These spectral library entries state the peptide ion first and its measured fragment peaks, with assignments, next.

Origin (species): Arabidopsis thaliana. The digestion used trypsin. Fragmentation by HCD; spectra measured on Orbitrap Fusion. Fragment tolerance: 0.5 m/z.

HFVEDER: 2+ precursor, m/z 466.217
212.1; 12
219.1; 7
227.0; 3
240.1; 6
245.0; 4
247.1; 5
257.1; 45 "a2"
258.1; 8
269.0; 3
285.2; 49 "b2"
286.2; 11
287.1; 6
304.1; 100 "y2"
305.1; 13
312.1; 4
344.2; 3
356.0; 7
357.2; 3
360.3; 3
366.2; 14 "b3-H2O"
367.2; 4
369.2; 3
384.1; 7 "b3"
402.2; 5 "y3-NH3"
419.3; 6 "y3"
433.5; 3
457.2; 5 "p-H2O^2+"
473.1; 4
548.3; 14 "y4"
549.4; 4 "y4 13C"
563.3; 3
574.5; 3
610.2; 3
628.2; 13 "b5"
629.3; 7
630.3; 4
647.3; 67 "y5"
648.5; 27 "y5 13C"
794.4; 82 "y6"
795.5; 41 "y6 13C"
Confidence: very strong

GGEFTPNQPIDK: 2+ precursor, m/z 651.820
216.1; 18 "a3"
221.1; 8
244.1; 20 "b3"
249.1; 14
262.2; 14 "y2"
300.3; 8
340.2; 12
345.2; 8
363.2; 7 "a4"
369.7; 16
406.3; 18 "y7^2+"
447.2; 6
454.3; 6 "y4-H2O"
457.0; 10 "y8^2+"
464.2; 6 "a5"
470.8; 21
472.3; 43 "y4"
473.4; 8 "y4 13C"
474.2; 9 "b5-H2O"
492.2; 8 "b5"
521.5; 7
582.3; 6 "y5-H2O"
583.3; 9 "y5-NH3"
630.3; 8
643.2; 18 "p-H2O^2+"
643.9; 7
665.3; 7
714.4; 9 "y6"
794.4; 6 "y7-NH3"
811.5; 100 "y7"
812.5; 47 "y7 13C"
813.7; 7
845.5; 6
912.5; 27 "y8"
913.4; 13 "y8 13C"
974.6; 9
1038.5; 10
1059.4; 9 "y9"
1060.5; 6 "y9 13C"
1076.4; 6
Confidence: very strong

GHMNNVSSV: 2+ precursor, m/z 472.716
205.1; 73 "y2"
206.1; 7
246.3; 11
255.1; 9
256.1; 24
269.1; 7
274.1; 8 "y3-H2O"
277.7; 9 "b5^2+"
292.1; 9 "y3"
296.3; 20
304.8; 34
308.1; 8 "b3-H2O"
313.4; 18
326.2; 24 "b3"
327.1; 9
330.8; 9
360.1; 8
362.2; 9
440.2; 20 "b4"
441.2; 7 "b4 13C"
509.2; 12
519.2; 8
526.2; 10 "a5"
537.3; 19 "b5-NH3"
554.2; 100 "b5"
555.2; 33 "b5 13C"
608.2; 13
609.3; 9
625.4; 20
626.4; 8
636.3; 17 "b6-NH3"
637.4; 8 "b6-NH3 13C"
653.3; 41 "b6"
654.4; 23 "b6 13C"
705.3; 9
722.3; 17 "b7-H2O"
723.3; 15
732.4; 8
740.3; 11 "b7"
803.5; 8
Confidence: very strong